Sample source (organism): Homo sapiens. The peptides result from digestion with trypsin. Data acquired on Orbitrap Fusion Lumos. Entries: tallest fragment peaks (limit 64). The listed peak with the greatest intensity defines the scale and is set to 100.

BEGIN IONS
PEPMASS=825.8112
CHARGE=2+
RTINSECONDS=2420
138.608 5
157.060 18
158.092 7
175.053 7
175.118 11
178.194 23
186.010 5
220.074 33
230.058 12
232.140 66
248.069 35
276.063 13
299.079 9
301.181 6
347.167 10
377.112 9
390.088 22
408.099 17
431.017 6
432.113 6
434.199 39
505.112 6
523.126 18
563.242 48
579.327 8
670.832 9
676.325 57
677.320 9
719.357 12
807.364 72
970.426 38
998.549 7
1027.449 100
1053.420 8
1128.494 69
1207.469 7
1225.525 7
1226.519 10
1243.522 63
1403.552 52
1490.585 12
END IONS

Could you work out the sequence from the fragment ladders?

Precursor record: m/z 825.8112 | charge 2+ | neutral mass 1649.608 Da.

The y ladder begins at 19.018 (water plus a proton) and is read from the C-terminus:
y1 175.118: +156.100 = R
y2 232.140: +57.022 = G
y3 347.167: +115.027 = D
y4 434.199: +87.032 = S
y5 563.242: +129.043 = E
y6 676.325: +113.083 = L/I
y7 807.364: +131.039 = M
y8 970.426: +163.062 = Y
y9 1027.449: +57.023 = G
y10 1128.494: +101.045 = T
y11 1243.522: +115.028 = D
y12 1403.552: +160.030 = C(+57.02)
y13 1490.585: +87.033 = S
Step from the final y ion to the whole peptide (MH+): 160.03 = C(+57.02)

For the b series, read from the N-terminus and start from a proton (1.007):
b2 248.069: +247.062 = tentatively C(+57.02) + S, order unknown
b3 408.099: +160.030 = C(+57.02)
b4 523.126: +115.027 = D

Spectrum assigned to C(+57.02)SC(+57.02)DTGYMLESDGR (calc. 1649.612 Da). Telling L from I takes more than these masses.

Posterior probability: 99%
Fragment annotation: 1027.449 [y9], 807.364 [y7], 1128.494 [y10], 232.140 [y2], 1243.522 [y11], 676.325 [y6], 1403.552 [y12], 563.242 [y5], 434.199 [y4], 970.426 [y8], 248.069 [b2], 220.074 [a2], 390.088 [b3-18], 523.126 [b4], 408.099 [b3], 276.063 [C(+57.02)D internal], 1490.585 [y13], 230.058 [b2-18], 175.118 [y1], 347.167 [y3], 377.112 [C(+57.02)DT internal], 158.092 [y1-17], 505.112 [b4-18]